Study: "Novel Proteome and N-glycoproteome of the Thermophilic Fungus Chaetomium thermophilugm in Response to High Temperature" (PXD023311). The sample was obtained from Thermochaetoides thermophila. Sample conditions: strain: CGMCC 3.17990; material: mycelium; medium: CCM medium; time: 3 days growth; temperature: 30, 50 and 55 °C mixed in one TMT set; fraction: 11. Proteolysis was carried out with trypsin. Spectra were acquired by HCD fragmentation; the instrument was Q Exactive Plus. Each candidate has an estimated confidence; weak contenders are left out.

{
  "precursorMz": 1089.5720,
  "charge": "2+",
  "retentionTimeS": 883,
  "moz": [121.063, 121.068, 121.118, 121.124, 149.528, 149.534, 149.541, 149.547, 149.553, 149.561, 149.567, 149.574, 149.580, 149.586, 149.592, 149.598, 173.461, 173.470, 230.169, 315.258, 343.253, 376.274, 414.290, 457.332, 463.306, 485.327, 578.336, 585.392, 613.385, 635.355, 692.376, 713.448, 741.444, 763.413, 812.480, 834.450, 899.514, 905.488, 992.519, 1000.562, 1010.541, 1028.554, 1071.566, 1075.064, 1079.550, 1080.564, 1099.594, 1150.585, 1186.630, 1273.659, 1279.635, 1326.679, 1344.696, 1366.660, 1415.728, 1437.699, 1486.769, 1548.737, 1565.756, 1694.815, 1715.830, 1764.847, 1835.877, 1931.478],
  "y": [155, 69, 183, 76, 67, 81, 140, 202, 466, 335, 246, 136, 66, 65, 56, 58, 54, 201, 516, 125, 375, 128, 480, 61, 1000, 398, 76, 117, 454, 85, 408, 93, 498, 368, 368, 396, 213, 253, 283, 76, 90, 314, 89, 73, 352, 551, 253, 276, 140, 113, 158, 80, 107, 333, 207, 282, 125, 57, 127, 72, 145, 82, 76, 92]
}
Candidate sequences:
  [TMT6plex]-LAAQQASEASSAAAGGDSK[TMT6plex]: near certain, 99%
Mods: a TMT 6/10/11-plex tag on the N-terminus and a TMT 6/10/11-plex tag on K19; Theoretical neutral mass: 2177.1330 Da; Intensity explained: 78%; Cleavages seen: 18 of 18; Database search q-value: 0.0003; Taxon: Chaetomium thermophilum; Neutral mass: 2177.129 Da
Assignments:
463.31 y2
1080.56 prec-18^2
230.17 whole tag
741.44 b5
414.29 b2
613.39 b4
692.38 y5
485.33 b3
834.45 y7
343.25 b1
812.48 b6
763.41 y6
1079.55 y10
1366.66 y13
1028.55 b8
992.52 y9
1437.70 y14
1150.59 y11
905.49 y8
1099.59 b9
899.51 b7
1415.73 b13
1279.64 y12
1715.83 b17
1186.63 b10
376.27 y1
1565.76 y15
1486.77 b14
315.26 a1
585.39 a4
1273.66 b11
1344.70 b12
713.45 a5
1010.54 b8-18
635.36 y4
1764.85 y17
1326.68 b12-18
578.34 y3
1835.88 y18
1000.56 a8
457.33 a3
1548.74 y15-17